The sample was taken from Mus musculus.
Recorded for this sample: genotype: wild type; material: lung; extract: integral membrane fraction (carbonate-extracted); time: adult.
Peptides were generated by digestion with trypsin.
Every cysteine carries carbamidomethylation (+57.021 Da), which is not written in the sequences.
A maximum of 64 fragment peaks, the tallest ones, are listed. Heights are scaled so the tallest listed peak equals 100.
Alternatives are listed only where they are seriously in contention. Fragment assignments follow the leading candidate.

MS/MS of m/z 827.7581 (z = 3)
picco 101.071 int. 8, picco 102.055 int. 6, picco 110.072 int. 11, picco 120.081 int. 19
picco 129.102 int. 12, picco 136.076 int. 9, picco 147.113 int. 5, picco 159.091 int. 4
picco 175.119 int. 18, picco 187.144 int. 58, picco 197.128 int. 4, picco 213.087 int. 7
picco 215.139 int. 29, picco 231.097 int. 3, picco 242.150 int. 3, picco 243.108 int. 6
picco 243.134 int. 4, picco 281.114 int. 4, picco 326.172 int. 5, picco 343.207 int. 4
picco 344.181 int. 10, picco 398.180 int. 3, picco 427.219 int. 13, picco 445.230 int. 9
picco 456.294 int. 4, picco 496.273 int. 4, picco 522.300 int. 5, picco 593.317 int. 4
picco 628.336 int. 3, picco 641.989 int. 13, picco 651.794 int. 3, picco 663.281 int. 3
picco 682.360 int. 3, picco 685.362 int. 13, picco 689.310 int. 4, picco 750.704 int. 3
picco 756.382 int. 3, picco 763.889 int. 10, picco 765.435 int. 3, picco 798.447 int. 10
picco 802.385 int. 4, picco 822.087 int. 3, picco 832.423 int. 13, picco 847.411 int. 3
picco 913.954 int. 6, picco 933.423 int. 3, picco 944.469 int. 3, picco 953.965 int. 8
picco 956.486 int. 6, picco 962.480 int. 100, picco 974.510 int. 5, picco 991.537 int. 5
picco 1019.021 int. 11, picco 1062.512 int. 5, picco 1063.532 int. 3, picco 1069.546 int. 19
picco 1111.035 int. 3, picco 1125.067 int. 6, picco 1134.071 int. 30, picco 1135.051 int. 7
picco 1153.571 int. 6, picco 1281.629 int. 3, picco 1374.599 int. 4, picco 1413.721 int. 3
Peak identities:
175.119: y1 +R
765.435: y6
991.537: y8 +PE
496.273: y8++
682.360: y11++ +QLM
763.889: y12++ +Y
832.423: y13++ +H
913.954: y14++ +Y
962.480: y15++ +P
1019.021: y16++ +L
1069.546: y17++ +T
1134.071: y18++ +E
756.382: y18+++
215.139: b2 +TL
344.181: b3 +E
445.230: b4 +T
974.510: y8-NH3
953.965: y15-NH3++
1125.067: y18-H2O++
197.128: b2-H2O
326.172: b3-H2O
427.219: b4-H2O
187.144: a2
822.087: prec-NH3+++
213.087: internal ET-H2O
231.097: internal ET
242.150: internal QL
243.134: internal LE
398.180: internal PYH
802.385: internal PYHYQL
101.071: imm Q
102.055: imm E
110.072: imm H
136.076: imm Y
Putative IDs: {"TLETLPYHYQLMPEYASLRR": 0.99}
PTMs: none; Error: +0.1 ppm; Matched intensity: 72%; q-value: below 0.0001; Measured neutral mass: 2480.252 Da